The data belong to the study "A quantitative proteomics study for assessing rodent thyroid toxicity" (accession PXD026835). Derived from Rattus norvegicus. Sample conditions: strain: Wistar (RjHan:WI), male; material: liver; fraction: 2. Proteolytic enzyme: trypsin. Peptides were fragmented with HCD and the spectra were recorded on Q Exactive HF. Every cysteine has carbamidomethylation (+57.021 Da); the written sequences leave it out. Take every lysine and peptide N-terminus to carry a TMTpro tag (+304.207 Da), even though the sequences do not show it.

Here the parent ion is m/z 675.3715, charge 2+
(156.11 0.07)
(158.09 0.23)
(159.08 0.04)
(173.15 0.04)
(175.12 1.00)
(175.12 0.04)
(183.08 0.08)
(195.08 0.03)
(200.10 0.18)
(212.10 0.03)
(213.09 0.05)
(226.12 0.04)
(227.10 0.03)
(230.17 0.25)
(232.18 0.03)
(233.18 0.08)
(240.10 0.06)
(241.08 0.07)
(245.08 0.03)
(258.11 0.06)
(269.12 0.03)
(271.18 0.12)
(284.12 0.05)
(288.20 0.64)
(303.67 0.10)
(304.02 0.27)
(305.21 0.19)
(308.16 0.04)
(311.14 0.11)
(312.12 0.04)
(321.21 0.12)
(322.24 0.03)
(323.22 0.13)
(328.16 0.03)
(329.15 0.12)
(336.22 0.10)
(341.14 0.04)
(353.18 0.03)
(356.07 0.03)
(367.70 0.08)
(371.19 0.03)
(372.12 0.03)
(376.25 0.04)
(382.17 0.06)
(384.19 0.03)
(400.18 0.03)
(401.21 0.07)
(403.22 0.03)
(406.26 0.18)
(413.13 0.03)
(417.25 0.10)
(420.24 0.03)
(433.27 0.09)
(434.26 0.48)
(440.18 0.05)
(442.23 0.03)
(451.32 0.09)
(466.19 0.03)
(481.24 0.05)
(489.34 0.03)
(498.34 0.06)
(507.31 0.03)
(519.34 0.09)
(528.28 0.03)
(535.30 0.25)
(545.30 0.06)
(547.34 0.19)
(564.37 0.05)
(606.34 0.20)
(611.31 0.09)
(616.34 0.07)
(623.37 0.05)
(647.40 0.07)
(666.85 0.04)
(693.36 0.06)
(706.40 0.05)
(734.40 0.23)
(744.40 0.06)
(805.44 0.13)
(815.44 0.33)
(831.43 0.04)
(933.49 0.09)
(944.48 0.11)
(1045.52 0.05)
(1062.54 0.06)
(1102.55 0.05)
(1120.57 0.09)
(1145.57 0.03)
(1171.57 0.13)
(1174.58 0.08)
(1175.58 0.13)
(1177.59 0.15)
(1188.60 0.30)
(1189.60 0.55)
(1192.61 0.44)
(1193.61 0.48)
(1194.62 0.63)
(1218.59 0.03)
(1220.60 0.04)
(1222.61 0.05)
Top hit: TEAQAQELR
Probability: 0.99
PTMs: only the fixed ones | Cleavages seen: 8 of 8 | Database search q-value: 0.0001 | Source protein: FYVE and coiled-coil domain-containing protein 1 (Fyco1, D3Z9D2)
Ions assigned:
y1 175.12
y2 288.20
y7 815.44
b2 535.30
y1-NH3 158.09
b4 734.40
b3 606.34
tag ion 305.21
b1 406.26
b5 805.44
y2-NH3 271.18
int EAQ 329.15
y8 944.48
int EAQ-H2O 311.14
y3 417.25
b6 933.49
y5 616.34
y6 744.40
y4 545.30
b7 1062.54
a4 706.40
b7-NH3 1045.52
precursor-NH3++ 666.85
y4-NH3 528.28
int AQEL 442.23
a2 507.31
int QEL 371.19
int QAQ 328.16
int EAQA 400.18
int QEL-H2O 353.18